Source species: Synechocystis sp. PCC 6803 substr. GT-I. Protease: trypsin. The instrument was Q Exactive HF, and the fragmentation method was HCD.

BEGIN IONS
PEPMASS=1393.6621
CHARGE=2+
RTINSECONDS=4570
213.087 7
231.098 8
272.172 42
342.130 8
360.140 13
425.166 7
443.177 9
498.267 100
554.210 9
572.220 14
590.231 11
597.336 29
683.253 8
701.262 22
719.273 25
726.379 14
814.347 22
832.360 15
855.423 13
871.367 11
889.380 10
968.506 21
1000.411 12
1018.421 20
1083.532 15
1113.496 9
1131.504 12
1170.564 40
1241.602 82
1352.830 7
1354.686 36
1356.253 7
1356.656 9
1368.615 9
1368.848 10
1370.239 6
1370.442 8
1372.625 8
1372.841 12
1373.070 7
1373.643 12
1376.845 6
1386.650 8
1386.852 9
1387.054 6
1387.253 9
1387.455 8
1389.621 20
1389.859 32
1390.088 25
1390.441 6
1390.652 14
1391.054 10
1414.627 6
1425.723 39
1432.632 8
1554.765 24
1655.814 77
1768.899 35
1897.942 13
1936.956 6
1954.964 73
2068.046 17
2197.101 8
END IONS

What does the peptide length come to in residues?
25 residues.

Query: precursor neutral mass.
Computed: 2785.310 Da. Method: (m/z − 1.00728) × 2.

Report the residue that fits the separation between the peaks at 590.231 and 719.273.
Taking the difference yields 129.042, in agreement with glutamate (E), residue mass 129.043.

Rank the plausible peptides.
ETETEEIGEITEAIASDLEEVPEPR
ID confidence: 99%

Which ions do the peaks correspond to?
y2+ (272.172), y4+ (498.267), y5+ (597.336), y6+ (726.379), y7+ (855.423), y8+ (968.506), y9+ (1083.532), y10+ (1170.564), y11+ (1241.602), y12+ (1354.686), y13+ (1425.723), y14+ (1554.765), y15+ (1655.814), y16+ (1768.899), y17+ (1897.942), y18+ (1954.964), y19+ (2068.046), y20+ (2197.101), b2+ (231.098), b3+ (360.140), b5+ (590.231), b6+ (719.273), b7+ (832.360), b8+ (889.380), b9+ (1018.421), b10+ (1131.504), b13+ (1432.632), y18-H2O+ (1936.956), b2-H2O+ (213.087), b3-H2O+ (342.130), b4-H2O+ (443.177), b5-H2O+ (572.220), b6-H2O+ (701.262), b7-H2O+ (814.347), b8-H2O+ (871.367), b9-H2O+ (1000.411), b10-H2O+ (1113.496), b13-H2O+ (1414.627)

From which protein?
Slr0962 protein (slr0962, P72852), residues 418 to 442.

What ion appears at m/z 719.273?
m/z 719.273 = b6+; the first 6 residues (ETETEE), charge 1+.

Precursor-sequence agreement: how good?
We calculate m/z 1393.6587, so the error is +2.4 ppm.